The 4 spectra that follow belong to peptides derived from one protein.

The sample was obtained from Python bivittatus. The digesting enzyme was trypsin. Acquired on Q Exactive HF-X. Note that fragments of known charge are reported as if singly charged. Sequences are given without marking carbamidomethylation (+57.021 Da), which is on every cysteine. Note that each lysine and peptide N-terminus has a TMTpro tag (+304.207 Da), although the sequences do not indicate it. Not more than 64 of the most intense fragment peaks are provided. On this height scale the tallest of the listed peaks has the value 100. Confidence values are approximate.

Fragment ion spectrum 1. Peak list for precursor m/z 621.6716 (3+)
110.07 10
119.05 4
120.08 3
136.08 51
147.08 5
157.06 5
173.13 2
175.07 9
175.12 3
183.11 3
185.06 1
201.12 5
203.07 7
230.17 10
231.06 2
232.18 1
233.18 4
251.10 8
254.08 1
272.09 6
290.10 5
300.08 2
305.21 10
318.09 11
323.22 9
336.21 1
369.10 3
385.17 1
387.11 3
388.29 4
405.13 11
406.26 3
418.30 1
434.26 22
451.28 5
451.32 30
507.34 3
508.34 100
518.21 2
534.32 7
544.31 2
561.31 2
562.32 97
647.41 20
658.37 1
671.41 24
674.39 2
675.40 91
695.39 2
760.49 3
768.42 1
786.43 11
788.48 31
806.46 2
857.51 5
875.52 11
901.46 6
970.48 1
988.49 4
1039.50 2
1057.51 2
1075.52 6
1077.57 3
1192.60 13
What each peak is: 451.32 -> y(1)+ +K, 508.34 -> y(2)+ +G, 671.41 -> y(3)+ +Y, 336.21 -> y(3)++, 786.43 -> y(4)+ +D, 901.46 -> y(5)+ +D, 988.49 -> y(6)+ +S, 1075.52 -> y(7)+ +S, 434.26 -> b(1)+ +E, 562.32 -> b(2)+ +Q, 675.40 -> b(3)+ +I, 788.48 -> b(4)+ +L, 875.52 -> b(5)+ +S, 1077.57 -> b(7)+ +SD, 1192.60 -> b(8)+ +D, 768.42 -> y(4)-H2O+, 970.48 -> y(6)-H2O+, 1057.51 -> y(7)-H2O+, 544.31 -> b(2)-H2O+, 658.37 -> b(3)-NH3+, 857.51 -> b(5)-H2O+, 406.26 -> a(1)+, 534.32 -> a(2)+, 647.41 -> a(3)+, 760.49 -> a(4)+, 147.08 -> int. SS-CO, 157.06 -> int. SS-H2O, 173.13 -> int. LS-CO, 175.07 -> int. SS, 183.11 -> int. LS-H2O, 185.06 -> int. SD-H2O, 201.12 -> int. LS, 203.07 -> int. SD, 231.06 -> int. DD, 272.09 -> int. SSD-H2O, 290.10 -> int. SSD, 300.08 -> int. SDD-H2O, 318.09 -> int. SDD, 405.13 -> int. SSDD, 136.08 -> immonium Y, 305.21 -> tag ion
Candidate sequences:
* EQILSSDDYGK, very strong

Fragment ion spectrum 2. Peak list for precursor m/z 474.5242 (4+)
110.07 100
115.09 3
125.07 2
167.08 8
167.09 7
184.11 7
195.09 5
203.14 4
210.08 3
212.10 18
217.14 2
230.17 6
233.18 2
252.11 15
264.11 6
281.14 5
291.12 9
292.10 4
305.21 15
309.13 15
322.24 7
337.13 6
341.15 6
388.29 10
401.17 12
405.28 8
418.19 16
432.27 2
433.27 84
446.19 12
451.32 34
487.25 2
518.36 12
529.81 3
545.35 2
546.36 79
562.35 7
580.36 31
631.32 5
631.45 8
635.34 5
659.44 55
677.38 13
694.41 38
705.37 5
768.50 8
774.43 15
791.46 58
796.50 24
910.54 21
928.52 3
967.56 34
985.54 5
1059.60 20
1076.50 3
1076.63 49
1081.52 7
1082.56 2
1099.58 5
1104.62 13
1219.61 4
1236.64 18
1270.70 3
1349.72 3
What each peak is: 451.32 -> y(1)+ +K, 580.36 -> y(2)+ +E, 694.41 -> y(3)+ +N, 791.46 -> y(4)+ +P, 928.52 -> y(5)+ +H, 985.54 -> y(6)+ +G, 1099.58 -> y(7)+ +N, 1236.64 -> y(8)+ +H, 1349.72 -> y(9)+ +I, 433.27 -> b(1)+ +Q, 546.36 -> b(2)+ +L, 659.44 -> b(3)+ +I, 796.50 -> b(4)+ +H, 910.54 -> b(5)+ +N, 967.56 -> b(6)+ +G, 1104.62 -> b(7)+ +H, 562.35 -> y(2)-H2O+, 677.38 -> y(3)-NH3+, 774.43 -> y(4)-NH3+, 1082.56 -> y(7)-NH3+, 1219.61 -> y(8)-NH3+, 405.28 -> a(1)+, 518.36 -> a(2)+, 631.45 -> a(3)+, 768.50 -> a(4)+, 1076.63 -> a(7)+, 167.09 -> int. GH-CO, 184.11 -> int. PN-CO, 195.09 -> int. GH, 212.10 -> int. PN, 252.11 -> int. HN, 309.13 -> int. HNG, 341.15 -> int. PNE, 446.19 -> int. HNGH, 110.07 -> immonium H, 305.21 -> tag ion
Candidate sequences:
* QLIHNGHPNEK, very strong

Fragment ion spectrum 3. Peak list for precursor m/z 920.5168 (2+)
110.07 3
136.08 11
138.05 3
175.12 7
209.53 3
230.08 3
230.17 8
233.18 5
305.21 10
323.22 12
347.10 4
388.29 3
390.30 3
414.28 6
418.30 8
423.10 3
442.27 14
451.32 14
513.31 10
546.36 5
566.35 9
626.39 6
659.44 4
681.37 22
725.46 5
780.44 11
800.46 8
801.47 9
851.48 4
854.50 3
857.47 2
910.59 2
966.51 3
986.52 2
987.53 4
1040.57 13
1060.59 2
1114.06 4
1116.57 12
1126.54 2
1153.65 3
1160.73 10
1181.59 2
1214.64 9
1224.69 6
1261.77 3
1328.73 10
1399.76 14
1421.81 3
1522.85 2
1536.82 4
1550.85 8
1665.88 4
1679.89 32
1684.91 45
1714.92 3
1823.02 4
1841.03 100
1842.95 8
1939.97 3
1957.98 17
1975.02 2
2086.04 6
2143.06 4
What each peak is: 175.12 -> y(1)+ +R, 800.46 -> y(7)+, 986.52 -> y(9)+ +AD, 1214.64 -> y(11)+ +VE, 442.27 -> b(1)+ +H, 513.31 -> b(2)+ +A, 626.39 -> b(3)+ +L, 725.46 -> b(4)+ +V, 854.50 -> b(5)+ +E, 1040.57 -> b(7)+ +AD, 1153.65 -> b(8)+ +I, 1224.69 -> b(9)+ +A, 414.28 -> a(1)+, 110.07 -> immonium H, 305.21 -> tag ion
Candidate sequences:
* HALVEADIAIQAER, very strong

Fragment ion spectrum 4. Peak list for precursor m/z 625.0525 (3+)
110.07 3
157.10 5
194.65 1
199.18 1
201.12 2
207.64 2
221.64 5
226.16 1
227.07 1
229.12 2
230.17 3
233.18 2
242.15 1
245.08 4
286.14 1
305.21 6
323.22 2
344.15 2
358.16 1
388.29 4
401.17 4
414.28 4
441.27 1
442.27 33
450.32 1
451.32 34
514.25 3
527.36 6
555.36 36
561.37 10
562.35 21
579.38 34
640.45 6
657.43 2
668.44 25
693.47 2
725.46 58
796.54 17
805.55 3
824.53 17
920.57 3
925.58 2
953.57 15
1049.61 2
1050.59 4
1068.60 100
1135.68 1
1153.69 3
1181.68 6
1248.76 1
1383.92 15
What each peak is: 451.32 -> y(1)+ +K, 226.16 -> y(1)++, 579.38 -> y(2)+ +Q, 805.55 -> y(4)+ +LL, 920.57 -> y(5)+ +D, 1049.61 -> y(6)+ +E, 442.27 -> b(1)+ +H, 221.64 -> b(1)++, 555.36 -> b(2)+ +L, 668.44 -> b(3)+ +L, 725.46 -> b(4)+ +G, 824.53 -> b(5)+ +V, 953.57 -> b(6)+ +E, 1068.60 -> b(7)+ +D, 1181.68 -> b(8)+ +L, 561.37 -> y(2)-H2O+, 562.35 -> y(2)-NH3+, 1050.59 -> b(7)-H2O+, 414.28 -> a(1)+, 527.36 -> a(2)+, 640.45 -> a(3)+, 796.54 -> a(5)+, 925.58 -> a(6)+, 1153.69 -> a(8)+, 157.10 -> int. GV, 201.12 -> int. VE-CO, 227.07 -> int. ED-H2O, 229.12 -> int. VE, 242.15 -> int. LQ, 245.08 -> int. ED, 286.14 -> int. GVE, 344.15 -> int. VED, 358.16 -> int. EDL, 401.17 -> int. GVED, 110.07 -> immonium H, 305.21 -> tag ion
Candidate sequences:
* HLLGVEDLLQK, very strong

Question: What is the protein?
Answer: Spectrin beta chain (LOC103066834, A0A9F2N7W4).